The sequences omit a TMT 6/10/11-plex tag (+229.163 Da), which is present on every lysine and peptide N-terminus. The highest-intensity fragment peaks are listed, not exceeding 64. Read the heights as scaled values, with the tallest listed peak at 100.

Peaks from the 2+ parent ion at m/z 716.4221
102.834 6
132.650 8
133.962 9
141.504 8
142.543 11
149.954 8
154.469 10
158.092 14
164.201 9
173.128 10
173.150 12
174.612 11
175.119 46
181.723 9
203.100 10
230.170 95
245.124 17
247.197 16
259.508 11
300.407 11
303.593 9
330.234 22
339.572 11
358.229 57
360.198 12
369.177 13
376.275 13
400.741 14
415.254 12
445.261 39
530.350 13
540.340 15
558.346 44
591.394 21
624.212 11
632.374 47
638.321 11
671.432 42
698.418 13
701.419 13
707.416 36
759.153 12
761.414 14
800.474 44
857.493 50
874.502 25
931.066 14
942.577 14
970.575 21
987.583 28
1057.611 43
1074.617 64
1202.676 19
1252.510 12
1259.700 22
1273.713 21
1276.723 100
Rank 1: QSILEGLSLSR
Estimated confidence: 99%
Chemical formula: C59[13C]4H111N16[15N]O20; Calculated monoisotopic mass: 1430.8296 Da; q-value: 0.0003; Neutral mass: 1430.830 Da; Order not shown by the fragments: L9-S10
Assigned peaks: 158.092 = y1-NH3, 175.119 = y1, 230.170 = intact tag, 245.124 = y2-NH3, 330.234 = a1, 358.229 = b1, 445.261 = b2, 530.350 = a3, 540.340 = b3-H2O, 558.346 = b3, 632.374 = y6, 671.432 = b4, 707.416 = precursor-H2O++, 761.414 = y7, 800.474 = b5, 857.493 = b6, 874.502 = y8, 942.577 = a7, 970.575 = b7, 987.583 = y9, 1057.611 = b8, 1074.617 = y10

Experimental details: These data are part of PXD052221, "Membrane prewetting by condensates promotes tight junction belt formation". The sample comes from Canis lupus familiaris. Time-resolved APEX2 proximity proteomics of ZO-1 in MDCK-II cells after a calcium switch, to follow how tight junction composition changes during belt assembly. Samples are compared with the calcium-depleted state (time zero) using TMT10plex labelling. The sample: strain: MDCK-II. Proteolysis was carried out with trypsin. The mass spectrometer was Orbitrap Fusion Lumos.